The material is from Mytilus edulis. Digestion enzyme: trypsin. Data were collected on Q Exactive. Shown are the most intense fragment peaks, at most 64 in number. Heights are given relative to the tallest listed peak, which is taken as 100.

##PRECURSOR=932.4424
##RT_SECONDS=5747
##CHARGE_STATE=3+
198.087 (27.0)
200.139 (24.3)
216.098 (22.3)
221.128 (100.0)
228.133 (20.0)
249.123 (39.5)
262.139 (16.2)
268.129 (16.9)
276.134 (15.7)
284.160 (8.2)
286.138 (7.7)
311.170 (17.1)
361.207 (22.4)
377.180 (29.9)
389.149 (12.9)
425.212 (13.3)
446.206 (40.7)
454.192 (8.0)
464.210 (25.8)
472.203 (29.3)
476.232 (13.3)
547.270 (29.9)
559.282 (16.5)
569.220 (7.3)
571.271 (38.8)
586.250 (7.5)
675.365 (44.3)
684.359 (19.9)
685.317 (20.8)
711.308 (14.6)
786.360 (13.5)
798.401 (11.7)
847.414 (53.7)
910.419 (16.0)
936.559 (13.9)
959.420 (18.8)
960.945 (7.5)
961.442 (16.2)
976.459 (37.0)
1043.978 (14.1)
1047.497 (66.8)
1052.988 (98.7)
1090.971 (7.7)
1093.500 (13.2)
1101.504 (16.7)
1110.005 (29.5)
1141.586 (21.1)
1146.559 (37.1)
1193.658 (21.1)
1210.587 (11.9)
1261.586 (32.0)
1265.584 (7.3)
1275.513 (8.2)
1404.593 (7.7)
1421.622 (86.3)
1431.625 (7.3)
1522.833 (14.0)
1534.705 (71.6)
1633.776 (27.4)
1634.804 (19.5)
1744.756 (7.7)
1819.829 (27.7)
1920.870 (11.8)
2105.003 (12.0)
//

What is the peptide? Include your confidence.
TFQSINPSTGEVIC[+57.0215]DVAEGDKADVDK
How sure: near certain, 99%
Competing matches: none in contention

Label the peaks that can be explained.
262.139: y2 +DK; 361.207: y3 +V; 476.232: y4 +D; 547.270: y5 +A; 675.365: y6 +K; 847.414: y8 +GD; 1047.497: y10 +AE; 1146.559: y11 +V; 1421.622: y13 +C[+57.0215]D; 711.308: y13²⁺; 1633.776: y15 +VI; 910.419: y17²⁺ +GE; 1920.870: y18 +T; 960.945: y18²⁺; 2105.003: y20 +PS; 1052.988: y20²⁺; 1110.005: y21²⁺ +N; 249.123: b2 +TF; 377.180: b3 +Q; 464.210: b4 +S; 976.459: b9; 1261.586: b12 +GEV; 1534.705: b14 +IC[+57.0215]; 1819.829: b17 +DVA; 959.420: y9-NH3; 1404.593: y13-NH3; 1043.978: y20-H2O²⁺; 1101.504: y21-NH3²⁺; 1265.584: y24-NH3²⁺; 446.206: b4-H2O; 559.282: b5-H2O; 221.128: a2; 198.087: int QS-H2O; 200.139: int KA; 216.098: int QS; 228.133: int IN; 268.129: int PST-H2O; 276.134: int FQ; 286.138: int PST; 389.149: int IC[+57.0215]D; 472.203: int PSTGE; 571.271: int PSTGEV; 961.442: y18²⁺ iso1

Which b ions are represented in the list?
b2, b3, b4, b9, b12, b14 and b17.